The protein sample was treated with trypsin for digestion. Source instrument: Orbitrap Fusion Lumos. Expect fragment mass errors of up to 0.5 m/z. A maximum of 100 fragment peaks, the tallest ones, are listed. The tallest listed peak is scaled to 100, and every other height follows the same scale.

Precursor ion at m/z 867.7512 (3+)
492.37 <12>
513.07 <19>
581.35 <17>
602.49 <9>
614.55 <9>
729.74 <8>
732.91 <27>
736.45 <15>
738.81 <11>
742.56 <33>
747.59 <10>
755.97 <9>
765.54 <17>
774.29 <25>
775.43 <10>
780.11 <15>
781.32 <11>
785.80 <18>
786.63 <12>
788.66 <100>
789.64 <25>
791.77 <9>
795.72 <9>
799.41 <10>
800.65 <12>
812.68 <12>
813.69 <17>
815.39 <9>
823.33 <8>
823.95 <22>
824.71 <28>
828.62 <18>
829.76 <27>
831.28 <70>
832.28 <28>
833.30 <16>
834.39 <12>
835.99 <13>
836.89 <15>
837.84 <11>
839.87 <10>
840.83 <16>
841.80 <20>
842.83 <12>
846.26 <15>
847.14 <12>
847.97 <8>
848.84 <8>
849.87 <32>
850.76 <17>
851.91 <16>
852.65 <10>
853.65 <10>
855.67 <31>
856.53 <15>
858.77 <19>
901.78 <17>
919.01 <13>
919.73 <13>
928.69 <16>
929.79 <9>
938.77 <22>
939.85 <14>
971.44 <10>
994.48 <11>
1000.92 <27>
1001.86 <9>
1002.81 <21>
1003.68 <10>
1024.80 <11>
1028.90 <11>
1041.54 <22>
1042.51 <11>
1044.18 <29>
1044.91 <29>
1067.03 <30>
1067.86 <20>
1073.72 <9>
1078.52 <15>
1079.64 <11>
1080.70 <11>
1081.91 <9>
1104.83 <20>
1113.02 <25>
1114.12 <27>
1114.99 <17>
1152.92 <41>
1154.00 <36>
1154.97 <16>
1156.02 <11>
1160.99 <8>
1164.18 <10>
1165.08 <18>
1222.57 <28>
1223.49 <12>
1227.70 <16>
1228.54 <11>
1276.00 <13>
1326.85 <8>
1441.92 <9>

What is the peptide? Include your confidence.
DMMHSYYIGEVDSATLPAKPTFK (confidence 0.99)

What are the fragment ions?
492.37 y4, 788.66 y7, 901.78 y8, 1002.81 y9, 1073.72 y10, 1000.92 y18(2+), 1044.18 y19(2+), 1113.02 y20(2+), 1041.54 b8, 1227.70 b10, 614.55 b10(2+), 800.65 b14(2+), 602.49 b5 or y5-H2O, 789.64 y7+i, 1003.68 y9+i, 1042.51 b8+i

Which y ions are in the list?
y4, y7, y8, y9, y10, y18, y19 and y20.

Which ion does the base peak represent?
The identity of the m/z 788.66 peak is y7: the last 7 residues (PAKPTFK), charge 1+.

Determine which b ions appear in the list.
b8, b10 and b14.

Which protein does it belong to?
Cytochrome b5 heme-binding domain-containing protein (SELMODRAFT_271829, D8SRW7), residues 67 to 89.